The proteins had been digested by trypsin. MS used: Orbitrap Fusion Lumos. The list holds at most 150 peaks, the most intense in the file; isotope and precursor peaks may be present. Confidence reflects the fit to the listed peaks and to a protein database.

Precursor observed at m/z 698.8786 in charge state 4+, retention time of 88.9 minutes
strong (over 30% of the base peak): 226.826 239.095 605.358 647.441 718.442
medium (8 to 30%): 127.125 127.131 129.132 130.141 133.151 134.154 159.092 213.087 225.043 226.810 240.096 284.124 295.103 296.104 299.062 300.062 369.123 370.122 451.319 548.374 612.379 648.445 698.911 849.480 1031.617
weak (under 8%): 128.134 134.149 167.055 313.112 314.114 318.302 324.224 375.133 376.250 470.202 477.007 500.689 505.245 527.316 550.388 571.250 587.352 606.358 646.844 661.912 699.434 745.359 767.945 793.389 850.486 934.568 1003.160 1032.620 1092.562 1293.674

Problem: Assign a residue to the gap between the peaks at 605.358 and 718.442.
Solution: It works out to 113.084, which fits leucine or isoleucine (L/I) (residue mass 113.084).

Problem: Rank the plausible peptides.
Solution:
- [+304.2071]-ATQLMQDVTPDAWPTWPVK[+304.2071]: 99%

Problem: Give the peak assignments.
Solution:
m/z 647.441: y3
m/z 718.442: b4
m/z 605.358: b3
m/z 451.319: y1
m/z 127.131: reporter
m/z 159.092: W immonium
m/z 284.124: PDA internal
m/z 130.141: reporter
m/z 134.154: reporter
m/z 648.445: y3 isotope
m/z 849.480: b5
m/z 1031.617: y6
m/z 133.151: reporter
m/z 127.125: reporter
m/z 129.132: reporter
m/z 606.358: b3 isotope
m/z 324.224: y3 2+
m/z 550.388: y2
m/z 470.202: PDAW internal
m/z 376.250: b1
m/z 1092.562: b7
m/z 375.133: MQD internal
m/z 850.486: b5 isotope
m/z 1032.620: y6 isotope
m/z 587.352: b3-H2O
m/z 934.568: y5
m/z 134.149: reporter
m/z 128.134: reporter

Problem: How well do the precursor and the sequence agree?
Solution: With a calculated m/z of 698.8789, the error comes to -0.4 ppm.

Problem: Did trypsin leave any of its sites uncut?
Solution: There are none.

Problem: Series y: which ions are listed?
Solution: y1, y2, y3, y5 and y6.